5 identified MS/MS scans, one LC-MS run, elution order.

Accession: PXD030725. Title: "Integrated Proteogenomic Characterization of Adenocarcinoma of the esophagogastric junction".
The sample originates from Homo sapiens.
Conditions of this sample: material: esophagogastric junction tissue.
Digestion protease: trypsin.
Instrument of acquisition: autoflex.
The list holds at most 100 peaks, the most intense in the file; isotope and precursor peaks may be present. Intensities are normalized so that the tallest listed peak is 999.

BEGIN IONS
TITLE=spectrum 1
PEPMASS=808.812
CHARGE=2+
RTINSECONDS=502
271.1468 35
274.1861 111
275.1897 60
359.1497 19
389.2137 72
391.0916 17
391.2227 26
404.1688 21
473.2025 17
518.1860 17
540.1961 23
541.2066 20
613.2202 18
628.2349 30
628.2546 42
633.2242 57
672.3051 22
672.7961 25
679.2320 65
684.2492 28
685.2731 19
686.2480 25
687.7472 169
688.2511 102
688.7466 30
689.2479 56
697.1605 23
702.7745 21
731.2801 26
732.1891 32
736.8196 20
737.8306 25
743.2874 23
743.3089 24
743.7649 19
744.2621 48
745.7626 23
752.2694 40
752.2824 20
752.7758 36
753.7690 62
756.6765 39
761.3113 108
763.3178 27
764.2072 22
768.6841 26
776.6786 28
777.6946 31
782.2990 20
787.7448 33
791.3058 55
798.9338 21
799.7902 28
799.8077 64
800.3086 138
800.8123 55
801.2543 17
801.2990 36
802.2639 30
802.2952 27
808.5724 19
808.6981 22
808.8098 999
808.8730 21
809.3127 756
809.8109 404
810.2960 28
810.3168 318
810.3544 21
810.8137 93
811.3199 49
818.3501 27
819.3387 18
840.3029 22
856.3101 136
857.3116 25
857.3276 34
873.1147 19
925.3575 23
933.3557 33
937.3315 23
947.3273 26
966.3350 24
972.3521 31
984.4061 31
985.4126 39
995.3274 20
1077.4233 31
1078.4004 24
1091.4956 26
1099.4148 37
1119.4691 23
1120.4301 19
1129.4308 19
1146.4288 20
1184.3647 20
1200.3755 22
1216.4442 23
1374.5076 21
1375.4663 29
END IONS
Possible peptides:
#1 IEC(cam)DDKGDGSC(triox)DVR: very likely
Modified residues: carbamidomethylation on C3 and trioxidation on C11
Molecular formula: C59H97N19O30S2
Matched peaks: 274.1861 y2+, 389.2137 y3+, 391.0916 int. C(cam)DD, 518.1860 b4+, 541.2066 y10-H2O++, 633.2242 b5+, 679.2320 y12-NH3++, 684.2492 y6+, 687.7472 y12++, 688.2511 y12++ 13C, 688.7466 y12++ 13C2, 743.3089 b6-H2O+, 743.7649 y13-NH3++, 752.2694 y13++, 752.7758 y13++ 13C, 761.3113 b6+, 799.8077 precursor-H2O++, 800.3086 precursor-NH3++, 800.8123 precursor-NH3++ 13C, 801.2990 b7-NH3+, 802.2952 b7-NH3+ 13C, 808.8098 precursor++, 809.3127 precursor++ 13C, 809.8109 precursor++ 13C2, 810.3168 precursor++ 13C3, 818.3501 b7+, 856.3101 y8+, 857.3116 y8+ 13C, 933.3557 b8+, 984.4061 y9+, 1077.4233 b10+, 1099.4148 y10+, 1374.5076 y12+

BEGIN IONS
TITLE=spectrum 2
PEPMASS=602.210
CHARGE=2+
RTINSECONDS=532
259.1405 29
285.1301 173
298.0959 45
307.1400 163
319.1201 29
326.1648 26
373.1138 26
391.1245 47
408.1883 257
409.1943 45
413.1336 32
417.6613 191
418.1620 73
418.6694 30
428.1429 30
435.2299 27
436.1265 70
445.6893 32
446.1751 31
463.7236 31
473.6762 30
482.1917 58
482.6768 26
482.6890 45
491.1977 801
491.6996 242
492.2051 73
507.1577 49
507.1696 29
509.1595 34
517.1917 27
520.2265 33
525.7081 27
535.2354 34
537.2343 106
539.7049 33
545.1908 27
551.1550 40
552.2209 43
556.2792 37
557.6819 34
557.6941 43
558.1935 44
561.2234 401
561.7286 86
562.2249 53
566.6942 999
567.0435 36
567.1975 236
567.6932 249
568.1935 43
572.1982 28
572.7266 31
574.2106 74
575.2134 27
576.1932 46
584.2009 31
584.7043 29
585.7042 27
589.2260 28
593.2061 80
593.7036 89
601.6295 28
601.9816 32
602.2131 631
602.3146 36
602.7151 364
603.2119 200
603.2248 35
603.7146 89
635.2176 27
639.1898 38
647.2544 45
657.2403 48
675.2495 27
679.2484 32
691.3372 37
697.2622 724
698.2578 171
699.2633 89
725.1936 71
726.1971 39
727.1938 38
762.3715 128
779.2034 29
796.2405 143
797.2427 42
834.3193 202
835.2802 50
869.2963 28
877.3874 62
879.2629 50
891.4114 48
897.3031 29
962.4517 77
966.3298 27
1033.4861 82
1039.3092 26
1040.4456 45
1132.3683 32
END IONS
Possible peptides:
#1 AC(triox)FHC(cam)ETC(cam)K: very likely
Modified residues: trioxidation on C2, carbamidomethylation on C5 and carbamidomethylation on C8
Molecular formula: C46H70N14O18S3
Organism: Homo sapiens
Matched peaks: 298.0959 int. HC(cam), 307.1400 y2+, 373.1138 int. C(cam)ET-H2O, 391.1245 int. C(cam)ET, 408.1883 y3+, 409.1943 y3+ 13C, 417.6613 y6++, 418.1620 y6++ 13C, 436.1265 int. C(triox)FH, 482.1917 y7-H2O++, 482.6768 y7-NH3++, 482.6890 y7-H2O++ 13C, 491.1977 y7++, 491.6996 y7++ 13C, 492.2051 y7++ 13C2, 507.1696 b4+, 537.2343 y4+, 551.1550 int. C(cam)ETC(cam), 557.6941 y8-H2O++, 558.1935 y8-NH3++, 566.6942 y8++, 567.1975 y8++ 13C, 593.2061 precursor-H2O++, 593.7036 precursor-NH3++, 602.2131 precursor++, 602.7151 precursor++ 13C, 603.2119 precursor++ 13C2, 603.7146 precursor++ 13C3, 679.2484 y5-H2O+, 697.2622 y5+, 796.2405 b6+, 797.2427 b6+ 13C, 834.3193 y6+, 879.2629 b7-H2O+, 897.3031 b7+, 1039.3092 b8-H2O+, 1132.3683 y8+

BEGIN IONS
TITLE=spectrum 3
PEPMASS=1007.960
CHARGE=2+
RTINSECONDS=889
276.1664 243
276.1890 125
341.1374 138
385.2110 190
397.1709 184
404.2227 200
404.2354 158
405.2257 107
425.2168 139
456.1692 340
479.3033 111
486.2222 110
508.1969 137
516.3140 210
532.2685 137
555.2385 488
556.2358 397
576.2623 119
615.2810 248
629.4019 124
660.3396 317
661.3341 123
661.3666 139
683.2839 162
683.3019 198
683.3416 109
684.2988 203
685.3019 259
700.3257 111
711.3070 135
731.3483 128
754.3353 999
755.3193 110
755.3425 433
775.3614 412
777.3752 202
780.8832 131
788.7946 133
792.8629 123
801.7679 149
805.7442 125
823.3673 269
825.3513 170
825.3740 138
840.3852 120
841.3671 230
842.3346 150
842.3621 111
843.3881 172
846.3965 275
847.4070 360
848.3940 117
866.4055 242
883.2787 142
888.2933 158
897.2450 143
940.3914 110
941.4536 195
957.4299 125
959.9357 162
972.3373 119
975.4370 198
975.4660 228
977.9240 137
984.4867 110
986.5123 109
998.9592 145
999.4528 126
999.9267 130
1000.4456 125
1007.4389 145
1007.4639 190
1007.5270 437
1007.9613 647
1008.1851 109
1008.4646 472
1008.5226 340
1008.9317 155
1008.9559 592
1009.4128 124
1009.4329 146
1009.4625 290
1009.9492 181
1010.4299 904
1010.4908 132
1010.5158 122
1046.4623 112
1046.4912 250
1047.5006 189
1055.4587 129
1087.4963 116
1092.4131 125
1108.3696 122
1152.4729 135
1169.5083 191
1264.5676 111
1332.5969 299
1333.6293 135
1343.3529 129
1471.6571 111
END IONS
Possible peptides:
#1 (+26)-DAQDVQASQAEADQQQTR: very likely
Modified residues: an acetaldehyde adduct on the N-terminus
Organism: Homo sapiens
Matched peaks: 276.1664 y2+, 341.1374 b3+, 404.2227 y3+, 405.2257 y3+ 13C, 456.1692 b4+, 555.2385 b5+, 660.3396 y5+, 683.3019 b6+, 754.3353 b7+, 755.3425 b7+ 13C, 775.3614 y6+, 823.3673 b8-H2O+, 841.3671 b8+, 846.3965 y7+, 957.4299 y8-H2O+, 975.4370 y8+, 998.9592 precursor-H2O++, 999.4528 precursor-H2O++ 13C, 1046.4912 y9+, 1047.5006 y9+ 13C, 1152.4729 b11-NH3+, 1169.5083 b11+, 1332.5969 y12+

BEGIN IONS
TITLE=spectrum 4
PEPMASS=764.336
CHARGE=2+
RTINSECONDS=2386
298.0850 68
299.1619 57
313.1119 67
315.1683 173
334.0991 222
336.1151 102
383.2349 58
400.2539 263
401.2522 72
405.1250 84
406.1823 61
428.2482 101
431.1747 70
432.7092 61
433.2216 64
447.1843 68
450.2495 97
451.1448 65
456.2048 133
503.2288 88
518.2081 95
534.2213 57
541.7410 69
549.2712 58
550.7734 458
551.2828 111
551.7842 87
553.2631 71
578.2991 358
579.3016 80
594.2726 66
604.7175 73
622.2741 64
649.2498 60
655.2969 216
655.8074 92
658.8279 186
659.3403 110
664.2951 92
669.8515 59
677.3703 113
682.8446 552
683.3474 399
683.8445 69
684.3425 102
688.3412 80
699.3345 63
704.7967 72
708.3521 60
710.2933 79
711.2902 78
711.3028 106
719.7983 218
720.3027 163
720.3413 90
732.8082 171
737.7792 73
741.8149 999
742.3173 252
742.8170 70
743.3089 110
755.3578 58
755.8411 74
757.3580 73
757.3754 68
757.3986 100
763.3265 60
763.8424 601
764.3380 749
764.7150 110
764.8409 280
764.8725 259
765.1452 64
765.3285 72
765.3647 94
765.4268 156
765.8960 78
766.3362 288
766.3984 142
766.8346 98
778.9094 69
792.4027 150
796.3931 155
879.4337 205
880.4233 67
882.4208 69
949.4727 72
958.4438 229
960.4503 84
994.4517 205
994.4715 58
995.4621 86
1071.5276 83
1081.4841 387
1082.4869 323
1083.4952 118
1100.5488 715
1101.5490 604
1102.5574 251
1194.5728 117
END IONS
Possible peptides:
#1 W(diox)DISDSDVQQFR: very likely
Modified residues: dioxidation on W1
Molecular formula: C65H94N18O25
Organism: Homo sapiens
Matched peaks: 334.0991 b2+, 405.1250 int. SDSD, 431.1747 int. DISD, 433.2216 y3-NH3+, 447.1843 b3+, 450.2495 y3+, 534.2213 b4+, 578.2991 y4+, 579.3016 y4+ 13C, 649.2498 b5+, 655.2969 y11++, 677.3703 y5+, 764.3380 precursor++, 764.8409 precursor++ 13C, 792.4027 y6+, 879.4337 y7+, 994.4517 y8+, 995.4621 y8+ 13C, 1081.4841 y9+, 1082.4869 y9+ 13C, 1083.4952 y9+ 13C2, 1194.5728 y10+

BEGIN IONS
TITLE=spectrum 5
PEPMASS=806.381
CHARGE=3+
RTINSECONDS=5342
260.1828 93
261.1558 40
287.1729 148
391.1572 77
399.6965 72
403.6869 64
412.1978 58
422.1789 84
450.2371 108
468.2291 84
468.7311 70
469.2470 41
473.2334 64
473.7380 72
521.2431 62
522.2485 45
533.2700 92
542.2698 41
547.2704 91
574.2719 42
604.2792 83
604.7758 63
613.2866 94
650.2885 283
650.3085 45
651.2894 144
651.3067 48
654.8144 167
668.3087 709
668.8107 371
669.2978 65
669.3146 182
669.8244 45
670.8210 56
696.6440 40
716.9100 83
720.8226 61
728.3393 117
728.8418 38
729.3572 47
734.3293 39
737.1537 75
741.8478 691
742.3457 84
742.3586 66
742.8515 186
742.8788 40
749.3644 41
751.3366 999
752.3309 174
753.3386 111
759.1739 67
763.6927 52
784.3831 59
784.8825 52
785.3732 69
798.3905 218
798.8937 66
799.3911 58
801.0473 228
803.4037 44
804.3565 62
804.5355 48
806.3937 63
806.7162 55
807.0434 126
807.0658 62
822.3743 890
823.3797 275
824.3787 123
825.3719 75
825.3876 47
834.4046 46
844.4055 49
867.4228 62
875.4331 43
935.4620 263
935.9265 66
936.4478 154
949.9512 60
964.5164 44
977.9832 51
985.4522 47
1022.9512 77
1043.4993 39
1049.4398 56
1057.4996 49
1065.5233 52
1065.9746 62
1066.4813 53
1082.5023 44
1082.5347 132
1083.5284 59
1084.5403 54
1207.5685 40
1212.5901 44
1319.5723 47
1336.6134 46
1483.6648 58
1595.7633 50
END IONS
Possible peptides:
#1 (+26)-IFYPHNFFDQFLATEVC(cam)SR: very likely
Modified residues: an acetaldehyde adduct on the N-terminus and carbamidomethylation on C17
Organism: Homo sapiens
Matched peaks: 287.1729 b2+, 391.1572 int. FDQ, 399.6965 b6++, 422.1789 y3+, 450.2371 b3+, 468.2291 y8++, 468.7311 y8++ 13C, 473.2334 b7++, 473.7380 b7++ 13C, 521.2431 y4+, 522.2485 y4+ 13C, 604.2792 b9++, 604.7758 b9++ 13C, 650.2885 y5+, 651.2894 y5+ 13C, 668.3087 b10++, 668.8107 b10++ 13C, 669.3146 b10++ 13C2, 728.3393 y12-NH3++, 728.8418 y12-NH3++ 13C, 741.8478 b11++, 742.3457 b11++ 13C, 751.3366 y6+, 798.3905 b6+, 799.3911 b6+ 13C, 804.3565 y7-H2O+, 822.3743 y7+, 823.3797 y7+ 13C, 824.3787 y7+ 13C2, 825.3876 y7+ 13C3, 875.4331 b14-H2O++, 935.4620 y8+, 935.9265 y15++, 1065.9746 y17++, 1066.4813 y17++ 13C, 1082.5347 y9+, 1083.5284 y9+ 13C, 1084.5403 y9+ 13C2, 1207.5685 b9+, 1595.7633 b12+